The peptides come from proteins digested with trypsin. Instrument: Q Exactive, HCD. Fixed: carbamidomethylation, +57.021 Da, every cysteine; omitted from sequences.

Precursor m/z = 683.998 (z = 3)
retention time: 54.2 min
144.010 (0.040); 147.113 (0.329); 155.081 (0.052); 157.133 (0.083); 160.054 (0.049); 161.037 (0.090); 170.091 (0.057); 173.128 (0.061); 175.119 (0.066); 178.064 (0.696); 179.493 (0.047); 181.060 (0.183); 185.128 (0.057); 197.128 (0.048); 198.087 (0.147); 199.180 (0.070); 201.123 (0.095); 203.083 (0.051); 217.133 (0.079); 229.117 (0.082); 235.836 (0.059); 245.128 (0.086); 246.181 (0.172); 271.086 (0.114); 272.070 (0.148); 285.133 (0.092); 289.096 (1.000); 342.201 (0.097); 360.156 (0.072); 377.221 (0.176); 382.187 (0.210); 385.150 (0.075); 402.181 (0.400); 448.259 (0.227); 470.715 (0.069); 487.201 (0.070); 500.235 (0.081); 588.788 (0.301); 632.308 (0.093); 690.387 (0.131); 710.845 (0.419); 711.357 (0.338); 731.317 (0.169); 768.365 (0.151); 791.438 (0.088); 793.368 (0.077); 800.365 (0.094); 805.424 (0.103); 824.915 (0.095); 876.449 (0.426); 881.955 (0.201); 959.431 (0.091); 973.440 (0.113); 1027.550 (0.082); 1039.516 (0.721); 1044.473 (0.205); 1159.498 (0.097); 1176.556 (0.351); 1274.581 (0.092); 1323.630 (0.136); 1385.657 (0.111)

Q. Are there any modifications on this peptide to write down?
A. Modifications to report: none.

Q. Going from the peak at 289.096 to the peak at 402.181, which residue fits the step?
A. The spacing comes out at 113.085. That corresponds to leucine or isoleucine (L/I), residue mass 113.084.

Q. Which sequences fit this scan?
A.
1) CQIIDPFHYADIEAMVK 0.99

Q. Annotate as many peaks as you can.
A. y1 (147.113), y2 (246.181), y3 (377.221), y4 (448.259), y6 (690.387), y7 (805.424), y8 (876.449), y9 (1039.516), y10 (1176.556), y10++ (588.788), y11 (1323.630), y12++ (710.845), y13++ (768.365), y14++ (824.915), b2 (289.096), b3 (402.181), b2-H2O (271.086), b2-NH3 (272.070), b3-NH3 (385.150), int ID-CO (201.123), int AM (203.083), int PF-CO (217.133), int ID (229.117), int PF (245.128), int FH (285.133), int IID (342.201), int DPF (360.156), int PFH (382.187), int PFHYAD (731.317)

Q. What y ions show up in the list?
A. y1, y2, y3, y4, y6, y7, y8, y9, y10, y11, y12, y13 and y14.

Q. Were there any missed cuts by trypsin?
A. There are none.

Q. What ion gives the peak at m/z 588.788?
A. Peak m/z 588.788 -> y10++: the last 10 residues (HYADIEAMVK), charge 2+.

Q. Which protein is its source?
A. Phosphate acetyltransferase (pta, E6MEX0, Pseudoramibacter alactolyticus), residues 66 to 82.